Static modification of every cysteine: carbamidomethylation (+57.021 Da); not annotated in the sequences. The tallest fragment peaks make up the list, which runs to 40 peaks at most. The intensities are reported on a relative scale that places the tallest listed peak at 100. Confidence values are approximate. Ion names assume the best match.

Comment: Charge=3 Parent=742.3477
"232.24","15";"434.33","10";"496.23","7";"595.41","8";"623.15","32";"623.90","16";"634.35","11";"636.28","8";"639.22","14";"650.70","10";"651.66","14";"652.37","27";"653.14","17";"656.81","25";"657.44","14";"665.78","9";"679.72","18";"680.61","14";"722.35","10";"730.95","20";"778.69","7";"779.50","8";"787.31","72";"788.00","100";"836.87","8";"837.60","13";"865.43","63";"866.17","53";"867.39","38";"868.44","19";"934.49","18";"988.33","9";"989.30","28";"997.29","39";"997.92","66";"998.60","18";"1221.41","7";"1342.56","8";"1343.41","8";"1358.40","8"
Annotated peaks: 232.24 [y2], 595.41 [y11^2], 787.31 [y15^2], 836.87 [y16^2], 865.43 [y17^2], 623.15 [y18^3], 656.81 [y19^3], 496.23 [b4], 652.37 [b6], 1221.41 [b12], 1358.40 [b13], 679.72 [b13^2], 997.92 [b19^2], 665.78 [b19^3], 634.35 [b6-18], 434.33 [y8^2 or y12-18^3]
Best hit: WATHGVPSAENAHPHQSADGR (90%)
Chemical formula: C94H137N33O31; Calculated mass: 2224.0158 Da; Precursor mass error: +2.4 ppm; Matched intensity: 44%; Backbone bonds with an ion: 9 of 20; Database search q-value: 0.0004; From protein: Glutamine--fructose-6-phosphate aminotransferase [isomerizing] (glmS, A0A2T5INW7); Location: 74-94; Organism: Trichococcus patagoniensis; Residues whose order the peaks leave open: W1-A2, P7-E10, N11-A12, P14-D19, G20-R21

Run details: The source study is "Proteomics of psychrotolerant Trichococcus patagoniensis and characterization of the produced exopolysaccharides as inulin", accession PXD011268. Sample from Trichococcus patagoniensis. Sample conditions: strain: DSM 18806T; material: cells; treatment: growth at 0 °C; extract: French press lysate, in-gel tryptic digest; fraction: gel slice b. The enzyme used for digestion was trypsin. Acquired on LTQ Orbitrap with CID. Fragments were measured at unit resolution, so match them within 0.5 m/z.